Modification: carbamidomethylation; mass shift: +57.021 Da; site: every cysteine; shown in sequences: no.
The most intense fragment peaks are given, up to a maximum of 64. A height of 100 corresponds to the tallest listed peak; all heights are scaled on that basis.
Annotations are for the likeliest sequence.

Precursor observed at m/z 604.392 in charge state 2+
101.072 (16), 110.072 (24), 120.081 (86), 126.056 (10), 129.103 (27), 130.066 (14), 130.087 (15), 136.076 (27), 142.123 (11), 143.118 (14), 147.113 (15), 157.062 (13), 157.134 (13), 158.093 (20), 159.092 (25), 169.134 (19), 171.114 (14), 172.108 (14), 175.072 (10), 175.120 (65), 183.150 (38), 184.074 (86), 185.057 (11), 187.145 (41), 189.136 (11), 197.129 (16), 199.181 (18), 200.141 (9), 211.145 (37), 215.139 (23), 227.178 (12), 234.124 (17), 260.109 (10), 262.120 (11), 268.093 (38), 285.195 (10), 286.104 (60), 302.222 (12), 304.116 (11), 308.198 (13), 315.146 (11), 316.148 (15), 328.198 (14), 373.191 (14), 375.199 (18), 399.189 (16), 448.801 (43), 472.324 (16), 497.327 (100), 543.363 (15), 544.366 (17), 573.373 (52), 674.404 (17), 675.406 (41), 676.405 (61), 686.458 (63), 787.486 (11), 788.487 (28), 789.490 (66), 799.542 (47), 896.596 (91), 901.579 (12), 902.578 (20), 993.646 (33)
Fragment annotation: 175.120 y1 +R; 472.324 y4 +ALL; 573.373 y5 +T; 686.458 y6 +I; 799.542 y7 +L; 896.596 y8 +P; 448.801 y8++; 993.646 y9 +P; 497.327 y9++; 215.139 b2 +LT; 158.093 y1-NH3; 197.129 b2-H2O; 789.490 b8-H2O; 902.578 b9-H2O; 187.145 a2; 308.198 int. PPL
Putative peptide: LTPPLITALLR
Conf.: 99%
Runners-up: none
Mods: none
Calculated monoisotopic mass: 1206.7700 Da

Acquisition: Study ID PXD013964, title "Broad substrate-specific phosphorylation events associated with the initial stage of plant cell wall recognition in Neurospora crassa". Species of origin: Neurospora crassa. Sample conditions: strain: FGSC 2489; genotype: wild type; medium: Vogel's salts, pre-grown on 2% sucrose; treatment: D-xylose; dose: 2 mM; time: 2 minute. The protease here was trypsin. Instrument for these spectra: Q Exactive.